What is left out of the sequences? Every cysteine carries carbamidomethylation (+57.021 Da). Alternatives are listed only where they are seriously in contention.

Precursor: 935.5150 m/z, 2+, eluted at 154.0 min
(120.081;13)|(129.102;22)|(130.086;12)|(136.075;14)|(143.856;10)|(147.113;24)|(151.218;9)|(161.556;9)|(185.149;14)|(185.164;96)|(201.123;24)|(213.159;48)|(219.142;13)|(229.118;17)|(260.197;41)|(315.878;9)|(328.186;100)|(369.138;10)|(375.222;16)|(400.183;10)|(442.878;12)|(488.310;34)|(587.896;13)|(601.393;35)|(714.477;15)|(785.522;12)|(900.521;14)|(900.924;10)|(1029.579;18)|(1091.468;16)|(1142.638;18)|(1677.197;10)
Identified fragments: 129.102 (y(1)-H2O), 130.086 (y(1)-NH3), 147.113 (y(1)), 185.164 (a(2)), 201.123 (DL-CO internal), 213.159 (b(2)), 229.118 (DL internal), 260.197 (y(2)), 328.186 (b(3)), 375.222 (y(3)), 400.183 (LGDN internal), 488.310 (y(4)), 601.393 (y(5)), 714.477 (y(6)), 785.522 (y(7)), 1029.579 (y(9))
Candidate peptides:
* IVDLGDNLEDALILDIK as its M+1 isotope | 90%
Elemental formula: C83H141N19O29
Matched intensity: 73%
Source protein: Spectrin alpha chain, erythrocytic 1 (SPTA1, P02549)
Neutral mass: 1869.015 Da (M+1 peak)

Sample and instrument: The sample derives from Homo sapiens. Conditions of this sample: strain: primary erythroid progenitor (CFU-E) cells; material: whole cell lysate; clinical group: healthy donor; treatment: unstimulated, growth factor deprived; method: label-free LC-MS/MS, Q Exactive. The enzyme used for digestion was trypsin. Peptide fragmentation: HCD.